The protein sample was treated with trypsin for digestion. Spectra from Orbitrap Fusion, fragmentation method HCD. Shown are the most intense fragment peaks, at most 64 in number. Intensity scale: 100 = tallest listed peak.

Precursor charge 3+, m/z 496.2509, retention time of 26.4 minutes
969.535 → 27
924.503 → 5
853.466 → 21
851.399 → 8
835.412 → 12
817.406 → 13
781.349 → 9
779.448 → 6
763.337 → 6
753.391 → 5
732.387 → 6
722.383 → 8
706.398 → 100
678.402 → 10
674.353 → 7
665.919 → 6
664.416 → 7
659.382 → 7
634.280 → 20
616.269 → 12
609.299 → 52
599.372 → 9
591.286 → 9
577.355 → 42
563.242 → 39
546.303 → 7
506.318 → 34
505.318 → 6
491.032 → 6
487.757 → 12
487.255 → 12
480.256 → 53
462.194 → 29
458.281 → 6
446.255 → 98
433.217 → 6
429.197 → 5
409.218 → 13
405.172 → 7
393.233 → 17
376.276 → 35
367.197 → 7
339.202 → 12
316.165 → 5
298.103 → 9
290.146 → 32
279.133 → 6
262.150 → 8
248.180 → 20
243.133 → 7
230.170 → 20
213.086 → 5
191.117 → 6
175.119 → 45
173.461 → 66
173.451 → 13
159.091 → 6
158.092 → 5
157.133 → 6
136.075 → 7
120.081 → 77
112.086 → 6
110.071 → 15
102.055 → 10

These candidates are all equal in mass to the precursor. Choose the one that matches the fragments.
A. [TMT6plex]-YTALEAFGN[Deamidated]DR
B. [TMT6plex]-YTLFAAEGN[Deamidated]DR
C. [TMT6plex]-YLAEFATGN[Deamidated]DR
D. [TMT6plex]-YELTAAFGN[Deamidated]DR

Answer: C

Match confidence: 99%
Labelled peaks: 706.398 (b4) | 120.081 (imm. F) | 175.119 (y1) | 577.355 (b3) | 563.242 (y5) | 506.318 (b2) | 290.146 (y2) | 462.194 (y4) | 853.466 (b5) | 634.280 (y6) | 230.170 (whole tag) | 393.233 (b1) | 616.269 (y6-H2O) | 678.402 (a4) | 102.055 (imm. E) | 781.349 (y7) | 136.075 (imm. Y) | 405.172 (y3) | 112.086 (imm. R-NH3) | 763.337 (y7-H2O) | 924.503 (b6) | 158.092 (y1-NH3)